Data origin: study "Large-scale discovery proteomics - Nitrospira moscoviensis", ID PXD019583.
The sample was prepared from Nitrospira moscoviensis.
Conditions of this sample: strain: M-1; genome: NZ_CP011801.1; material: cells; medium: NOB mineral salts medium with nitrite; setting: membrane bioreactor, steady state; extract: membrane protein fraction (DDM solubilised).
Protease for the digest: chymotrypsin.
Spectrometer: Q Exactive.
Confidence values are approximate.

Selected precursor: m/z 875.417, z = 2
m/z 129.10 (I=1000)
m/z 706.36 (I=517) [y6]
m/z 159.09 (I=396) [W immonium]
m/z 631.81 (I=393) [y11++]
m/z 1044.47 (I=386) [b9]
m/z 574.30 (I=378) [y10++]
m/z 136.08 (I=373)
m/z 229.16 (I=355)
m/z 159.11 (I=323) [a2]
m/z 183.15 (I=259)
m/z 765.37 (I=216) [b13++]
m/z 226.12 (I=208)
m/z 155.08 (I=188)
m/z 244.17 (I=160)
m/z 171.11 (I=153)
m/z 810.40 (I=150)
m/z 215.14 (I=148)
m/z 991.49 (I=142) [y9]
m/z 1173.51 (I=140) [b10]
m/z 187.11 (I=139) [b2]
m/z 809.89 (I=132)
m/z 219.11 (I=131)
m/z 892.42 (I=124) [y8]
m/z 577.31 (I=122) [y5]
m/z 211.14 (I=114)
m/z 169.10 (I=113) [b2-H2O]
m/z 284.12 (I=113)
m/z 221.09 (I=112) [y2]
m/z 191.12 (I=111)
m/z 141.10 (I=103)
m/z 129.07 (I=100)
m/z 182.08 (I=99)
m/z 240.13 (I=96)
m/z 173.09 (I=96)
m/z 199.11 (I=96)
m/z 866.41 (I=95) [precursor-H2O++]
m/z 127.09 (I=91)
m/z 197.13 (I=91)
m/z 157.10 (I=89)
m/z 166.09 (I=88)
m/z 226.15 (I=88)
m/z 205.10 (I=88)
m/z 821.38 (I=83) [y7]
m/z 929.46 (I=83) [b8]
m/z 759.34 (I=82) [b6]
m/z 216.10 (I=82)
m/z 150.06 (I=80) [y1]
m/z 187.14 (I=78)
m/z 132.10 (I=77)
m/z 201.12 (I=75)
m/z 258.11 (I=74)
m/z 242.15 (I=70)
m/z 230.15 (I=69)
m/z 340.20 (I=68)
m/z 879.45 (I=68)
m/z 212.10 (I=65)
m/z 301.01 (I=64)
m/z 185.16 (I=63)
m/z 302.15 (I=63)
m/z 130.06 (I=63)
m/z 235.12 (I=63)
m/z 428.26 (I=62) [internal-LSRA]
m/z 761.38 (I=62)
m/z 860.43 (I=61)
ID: SVWDDRVADELSRAM [near certain]
Molecular formula: C73H116N22O26S; Calculated mass: 1748.8152 Da; Matched intensity: 40%; Cleavages seen: 10 of 14; From protein: 6-phosphogluconate dehydrogenase (NITMOv2_4818, A0A0K2GJS0); Protein's organism: Nitrospira moscoviensis; Observed mass: 1748.819 Da; Order not fixed by the main ion series: S1-V2, W3-D4, L11-R13